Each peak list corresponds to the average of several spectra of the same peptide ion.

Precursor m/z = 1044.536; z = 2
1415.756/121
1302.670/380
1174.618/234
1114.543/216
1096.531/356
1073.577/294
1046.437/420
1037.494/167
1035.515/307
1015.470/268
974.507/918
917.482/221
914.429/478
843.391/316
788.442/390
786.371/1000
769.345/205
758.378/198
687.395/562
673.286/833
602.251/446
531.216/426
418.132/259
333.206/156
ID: C[+57.0215]QELAALGATVGETPASVVSK [secure]
Monoisotopic mass: 2087.0569 Da; Intensity explained: 94%; Backbone bonds with an ion: 13 of 20; Stretches of unproven order: C1-E3, P15-V18, V19-K21
Annotated peaks: 333.21 y3; 418.13 b3; 531.22 b4; 602.25 b5; 673.29 b6; 687.40 y7; 758.38 a7; 769.35 b7-NH3; 786.37 b7; 788.44 y8; 843.39 b8; 914.43 b9; 917.48 y9; 974.51 y10; 1015.47 b10; 1035.52 prec-H2O++; 1073.58 y11; 1096.53 b11-H2O; 1114.54 b11; 1174.62 y12; 1302.67 y14; 1415.76 y15

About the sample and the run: Material from Zea mays was analysed. Fragmentation was done with CID.